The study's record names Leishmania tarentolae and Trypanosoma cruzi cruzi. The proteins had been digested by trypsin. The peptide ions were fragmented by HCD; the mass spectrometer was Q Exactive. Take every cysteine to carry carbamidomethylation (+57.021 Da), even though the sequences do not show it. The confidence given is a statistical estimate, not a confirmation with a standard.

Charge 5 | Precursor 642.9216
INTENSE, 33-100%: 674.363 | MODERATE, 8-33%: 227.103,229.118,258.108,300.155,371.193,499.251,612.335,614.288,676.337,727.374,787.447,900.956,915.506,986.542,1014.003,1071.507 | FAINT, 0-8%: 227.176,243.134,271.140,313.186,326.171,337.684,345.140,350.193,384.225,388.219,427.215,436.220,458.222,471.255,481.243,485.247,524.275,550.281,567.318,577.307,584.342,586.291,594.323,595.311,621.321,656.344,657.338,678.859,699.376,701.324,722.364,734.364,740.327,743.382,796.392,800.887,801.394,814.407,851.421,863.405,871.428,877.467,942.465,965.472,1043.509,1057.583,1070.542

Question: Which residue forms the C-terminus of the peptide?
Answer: R = arginine.

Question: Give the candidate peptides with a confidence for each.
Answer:
* AARDAELSGAELPEVTDEEANRYHNLALR, 0.99

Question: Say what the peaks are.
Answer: 258.108 = int. GAE; 326.171 = int. PEV; 345.140 = int. SGAE; 371.193 = int. GAEL; 427.215 = b9-H2O++; 436.220 = b9++; 485.247 = b5+; 586.291 = a6+; 614.288 = b6+; 676.337 = y17+++; 678.859 = y11++; 699.376 = a7+; 727.374 = b7+; 743.382 = y12++; 796.392 = b8-H2O+; 814.407 = b8+; 851.421 = y14++; 871.428 = b9+; 900.956 = y15++; 942.465 = b10+; 965.472 = y16++; 1014.003 = y17++; 1043.509 = a11+; 1070.542 = y18++; 1071.507 = b11+

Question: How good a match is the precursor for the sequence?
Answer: The computed m/z is 642.9213; the error is therefore +0.5 ppm.

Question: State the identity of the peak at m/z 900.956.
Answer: For m/z 900.956, the assignment is y15++: the last 15 residues (VTDEEANRYHNLALR), charge 2+.

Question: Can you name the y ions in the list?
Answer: y11, y12, y14, y15, y16, y17 and y18.